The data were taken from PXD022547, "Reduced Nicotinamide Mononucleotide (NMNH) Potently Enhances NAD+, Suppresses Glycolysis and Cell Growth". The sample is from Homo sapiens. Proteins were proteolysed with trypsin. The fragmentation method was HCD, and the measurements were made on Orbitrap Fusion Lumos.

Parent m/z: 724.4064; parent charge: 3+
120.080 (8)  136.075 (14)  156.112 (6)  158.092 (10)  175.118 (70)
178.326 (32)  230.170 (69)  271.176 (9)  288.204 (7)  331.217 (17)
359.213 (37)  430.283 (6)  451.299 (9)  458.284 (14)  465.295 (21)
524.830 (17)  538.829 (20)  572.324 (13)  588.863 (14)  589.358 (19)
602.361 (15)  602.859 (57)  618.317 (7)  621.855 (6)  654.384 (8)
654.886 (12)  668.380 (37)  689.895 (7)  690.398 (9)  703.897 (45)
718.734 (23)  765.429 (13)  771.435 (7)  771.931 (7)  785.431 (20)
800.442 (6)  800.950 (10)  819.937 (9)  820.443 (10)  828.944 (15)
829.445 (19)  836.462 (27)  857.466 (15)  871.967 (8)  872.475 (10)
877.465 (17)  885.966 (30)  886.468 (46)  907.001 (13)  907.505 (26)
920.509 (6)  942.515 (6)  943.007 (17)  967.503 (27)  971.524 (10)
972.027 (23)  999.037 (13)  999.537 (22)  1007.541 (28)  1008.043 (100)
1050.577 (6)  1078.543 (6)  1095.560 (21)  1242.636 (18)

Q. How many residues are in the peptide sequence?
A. Length: 14 residues.

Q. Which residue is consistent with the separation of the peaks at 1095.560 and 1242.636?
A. It works out to 147.076, which fits phenylalanine (F) (residue mass 147.068).

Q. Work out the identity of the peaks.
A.
  175.118 y1
  230.170 cleaved tag
  602.859 b6++
  886.468 b11++ iso1
  703.897 b8++
  668.380 b7++
  359.213 b1
  885.966 b11++
  836.462 y7
  967.503 y8
  907.505 y13++ iso1
  718.734 precursor-NH3+++
  465.295 b4++
  1095.560 y9
  538.829 b5++
  785.431 b9++
  829.445 b10++ iso1
  1242.636 y10
  331.217 a1
  857.466 y12++
  602.361 y5
  828.944 b10++
  458.284 b2
  136.075 imm Y
  572.324 b3
  907.001 y13++
  765.429 y6
  820.443 b10-H2O++ iso1
  800.950 y11++ iso1
  158.092 y1-NH3
  819.937 b10-H2O++
  271.176 y2-NH3
  120.080 imm F
  288.204 y2
  800.442 y11++
  430.283 a2
  1078.543 y9-NH3
  942.515 b12++

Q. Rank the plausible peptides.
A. [TMT6plex]-EVNK[TMT6plex]FQMAYSNLLR
ID confidence: 99%

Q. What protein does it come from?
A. Signal recognition particle 14 kDa protein (SRP14, P37108), residues 75 to 88.

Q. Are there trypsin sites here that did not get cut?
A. No cut occurred after K4, so the count is 1.

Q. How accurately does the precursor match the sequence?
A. The calculated m/z is 724.4064, so the error is 0.0 ppm.

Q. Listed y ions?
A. y1, y2, y5, y6, y7, y8, y9, y10, y11, y12 and y13.